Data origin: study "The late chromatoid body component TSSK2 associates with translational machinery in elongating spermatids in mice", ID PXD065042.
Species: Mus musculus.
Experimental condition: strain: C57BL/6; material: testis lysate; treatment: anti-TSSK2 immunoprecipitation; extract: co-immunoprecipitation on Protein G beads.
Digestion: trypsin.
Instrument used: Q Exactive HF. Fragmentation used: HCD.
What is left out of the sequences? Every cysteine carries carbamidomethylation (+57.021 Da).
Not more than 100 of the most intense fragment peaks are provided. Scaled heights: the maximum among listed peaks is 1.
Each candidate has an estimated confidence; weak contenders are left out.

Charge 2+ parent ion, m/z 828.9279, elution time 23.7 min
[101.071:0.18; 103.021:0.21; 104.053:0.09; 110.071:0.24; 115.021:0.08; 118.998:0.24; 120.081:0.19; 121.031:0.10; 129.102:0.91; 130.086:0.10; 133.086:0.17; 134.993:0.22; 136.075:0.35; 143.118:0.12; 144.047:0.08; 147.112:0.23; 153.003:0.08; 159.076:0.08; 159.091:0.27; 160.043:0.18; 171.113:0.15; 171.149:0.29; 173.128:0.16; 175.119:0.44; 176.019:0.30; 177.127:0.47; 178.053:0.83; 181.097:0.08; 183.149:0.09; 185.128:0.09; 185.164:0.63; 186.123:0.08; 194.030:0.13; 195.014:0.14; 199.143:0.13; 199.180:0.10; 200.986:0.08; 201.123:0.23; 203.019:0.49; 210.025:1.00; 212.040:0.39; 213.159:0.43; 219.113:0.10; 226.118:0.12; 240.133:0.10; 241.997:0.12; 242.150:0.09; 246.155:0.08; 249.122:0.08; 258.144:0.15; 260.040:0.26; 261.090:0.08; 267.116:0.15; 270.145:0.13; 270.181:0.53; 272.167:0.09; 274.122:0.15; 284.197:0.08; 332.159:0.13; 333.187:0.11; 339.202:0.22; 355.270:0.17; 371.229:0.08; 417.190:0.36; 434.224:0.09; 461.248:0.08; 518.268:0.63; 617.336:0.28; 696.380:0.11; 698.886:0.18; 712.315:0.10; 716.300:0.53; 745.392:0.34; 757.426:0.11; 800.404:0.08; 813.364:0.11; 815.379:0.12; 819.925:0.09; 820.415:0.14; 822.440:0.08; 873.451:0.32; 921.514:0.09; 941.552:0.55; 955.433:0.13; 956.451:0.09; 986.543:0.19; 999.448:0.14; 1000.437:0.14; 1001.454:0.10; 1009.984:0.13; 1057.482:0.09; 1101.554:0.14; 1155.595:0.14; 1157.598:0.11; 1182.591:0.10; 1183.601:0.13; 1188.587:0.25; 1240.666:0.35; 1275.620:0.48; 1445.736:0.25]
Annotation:
mz,ion
175.12,y1 +R
246.16,y2 +A
757.43,y7
941.55,y9 +AI
1240.67,y12 +PSD
698.89,y13^2 +R
261.09,b2 +ME
417.19,b3 +R
716.30,b6 +PSD
819.93,precursor-18^2
820.42,precursor-17^2
101.07,imm Q
104.05,imm M
Proposed sequence: MERPSDAIAALQQAR - 90%
Modifications: none | Monoisotopic mass: 1655.8413 Da | Precursor mass error: -0.1 ppm | From protein: Tetratricopeptide repeat protein 21B (Ttc21b, Q0HA38) | Species: Mus musculus | Measured neutral mass: 1655.841 Da | Stretches of unproven order: M1-E2, P4-D6, A7-I8, A9-Q13
Likely also present: VIGLSSDLQQVGGASAR, 2+, precursor 829.45. Ions: b2 213.16, b3 270.18, y3 333.19, y5 461.25, y6 518.27, y7 617.34, y8 745.39, y9 873.45, y10 986.54, y12 1188.59, y13 1275.62, y15 1445.74